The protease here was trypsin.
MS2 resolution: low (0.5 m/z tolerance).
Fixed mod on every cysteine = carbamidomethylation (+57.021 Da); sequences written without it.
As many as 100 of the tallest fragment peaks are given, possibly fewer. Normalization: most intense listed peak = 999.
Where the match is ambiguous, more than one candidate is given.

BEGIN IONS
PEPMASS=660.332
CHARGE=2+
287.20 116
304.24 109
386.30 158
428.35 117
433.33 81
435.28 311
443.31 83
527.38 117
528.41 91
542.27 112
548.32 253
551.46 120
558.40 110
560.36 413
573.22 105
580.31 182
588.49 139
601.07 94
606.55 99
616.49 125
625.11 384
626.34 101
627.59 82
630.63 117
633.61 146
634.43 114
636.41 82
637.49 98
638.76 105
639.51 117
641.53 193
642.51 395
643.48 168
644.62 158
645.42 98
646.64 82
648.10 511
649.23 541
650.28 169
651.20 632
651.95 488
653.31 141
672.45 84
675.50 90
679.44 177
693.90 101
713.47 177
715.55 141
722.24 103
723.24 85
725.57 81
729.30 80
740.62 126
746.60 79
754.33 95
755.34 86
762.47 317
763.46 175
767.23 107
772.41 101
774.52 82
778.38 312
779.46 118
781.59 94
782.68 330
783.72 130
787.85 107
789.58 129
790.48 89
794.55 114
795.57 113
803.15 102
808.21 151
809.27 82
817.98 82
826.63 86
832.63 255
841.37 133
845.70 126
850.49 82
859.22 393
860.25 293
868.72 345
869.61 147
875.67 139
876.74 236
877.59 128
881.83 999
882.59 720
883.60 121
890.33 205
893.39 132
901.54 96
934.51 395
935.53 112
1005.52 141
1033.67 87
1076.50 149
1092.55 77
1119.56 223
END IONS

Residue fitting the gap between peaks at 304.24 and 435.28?
A residue mass of 131.04, that of methionine (M), matches the observed gap of 131.04.

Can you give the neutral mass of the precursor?
The value is 1318.649 Da, the product of (m/z − 1.00728) and 2.

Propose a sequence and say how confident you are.
SLNDQLTLMER
Conf.: 0.99

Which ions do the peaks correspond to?
651.20 prec-H2O 2+ | 649.23 y_5 | 560.36 y_9 2+ | 762.47 y_6 | 435.28 y_3 | 548.32 y_4 | 1119.56 y_9 | 763.46 y_6 M+1 | 650.28 y_5 M+1 | 653.31 b_6-H2O | 1005.52 y_8 | 287.20 a_3 or y_2-NH3 | 304.24 y_2 | 772.41 b_7

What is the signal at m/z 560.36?
The m/z 560.36 peak is y_9 2+, meaning the last 9 residues (NDQLTLMER), charge 2+.